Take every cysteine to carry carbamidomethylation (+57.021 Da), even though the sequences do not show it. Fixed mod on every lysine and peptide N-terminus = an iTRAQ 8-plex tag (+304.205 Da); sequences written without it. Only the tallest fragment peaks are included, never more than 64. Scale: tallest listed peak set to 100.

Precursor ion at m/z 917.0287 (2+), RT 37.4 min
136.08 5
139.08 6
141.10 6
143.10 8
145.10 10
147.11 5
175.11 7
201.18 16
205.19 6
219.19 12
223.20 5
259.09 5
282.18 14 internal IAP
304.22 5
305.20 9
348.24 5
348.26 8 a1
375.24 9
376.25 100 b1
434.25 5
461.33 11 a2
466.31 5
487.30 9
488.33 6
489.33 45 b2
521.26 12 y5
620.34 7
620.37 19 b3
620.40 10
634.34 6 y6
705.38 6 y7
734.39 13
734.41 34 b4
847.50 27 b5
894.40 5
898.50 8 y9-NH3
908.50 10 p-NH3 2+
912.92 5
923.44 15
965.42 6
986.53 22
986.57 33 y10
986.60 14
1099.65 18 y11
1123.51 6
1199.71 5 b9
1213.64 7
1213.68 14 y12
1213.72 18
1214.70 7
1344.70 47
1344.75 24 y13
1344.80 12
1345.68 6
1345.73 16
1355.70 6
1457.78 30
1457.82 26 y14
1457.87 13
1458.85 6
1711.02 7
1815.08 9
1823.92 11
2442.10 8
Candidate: AIMNIAPLAISTTGR
Probability correct: 99%
Modified residues: only the fixed ones
Error: -3.7 ppm
Cleavages seen: 8 of 14
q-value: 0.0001
Observed mass: 1832.043 Da

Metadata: Sample organism: Arachis hypogaea. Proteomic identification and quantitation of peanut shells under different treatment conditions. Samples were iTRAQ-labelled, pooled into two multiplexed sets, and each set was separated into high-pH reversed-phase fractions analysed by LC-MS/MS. Conditions of this sample: run type: fraction series; material: shell; extract: high-pH reversed-phase peptide fraction; itraq channels: mixed treatment conditions. Protease: trypsin. MS used: TripleTOF 5600.